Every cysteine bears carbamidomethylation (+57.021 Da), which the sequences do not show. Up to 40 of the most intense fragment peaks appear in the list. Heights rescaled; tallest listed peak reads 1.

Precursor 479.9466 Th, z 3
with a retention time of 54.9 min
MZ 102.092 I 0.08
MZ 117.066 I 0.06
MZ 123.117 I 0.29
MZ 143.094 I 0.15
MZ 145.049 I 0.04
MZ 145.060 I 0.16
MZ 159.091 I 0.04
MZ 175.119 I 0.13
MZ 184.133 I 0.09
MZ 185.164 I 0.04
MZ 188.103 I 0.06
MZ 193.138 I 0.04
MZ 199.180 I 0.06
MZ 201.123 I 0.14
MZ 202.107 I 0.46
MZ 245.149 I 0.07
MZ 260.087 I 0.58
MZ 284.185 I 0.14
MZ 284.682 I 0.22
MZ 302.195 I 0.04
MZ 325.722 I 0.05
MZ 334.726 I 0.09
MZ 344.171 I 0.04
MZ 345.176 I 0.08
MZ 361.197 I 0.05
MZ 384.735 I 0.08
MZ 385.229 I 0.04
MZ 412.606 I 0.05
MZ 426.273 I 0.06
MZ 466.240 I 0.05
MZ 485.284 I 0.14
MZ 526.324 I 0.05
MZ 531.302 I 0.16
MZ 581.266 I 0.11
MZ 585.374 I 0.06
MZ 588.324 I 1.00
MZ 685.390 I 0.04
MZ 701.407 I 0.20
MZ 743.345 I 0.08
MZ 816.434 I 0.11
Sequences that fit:
- LIQM(+15.99)EVALVHIR - 60%
- something else - 40%
Observed mass: 1436.818 Da
Peak assignments:
175.119 → y1
199.180 → a2
Probably co-isolated: SGDIGGLWR, charge 2, m/z 480.75; its peaks: b2 145.060, b3 260.087, y2 361.197, y4 531.302, y5 588.324, y6 701.407, y7 816.434

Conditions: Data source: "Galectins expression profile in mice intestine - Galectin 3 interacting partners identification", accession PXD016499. Sample origin: Mus musculus. The proteins had been digested by trypsin. Precursor fragmentation: HCD.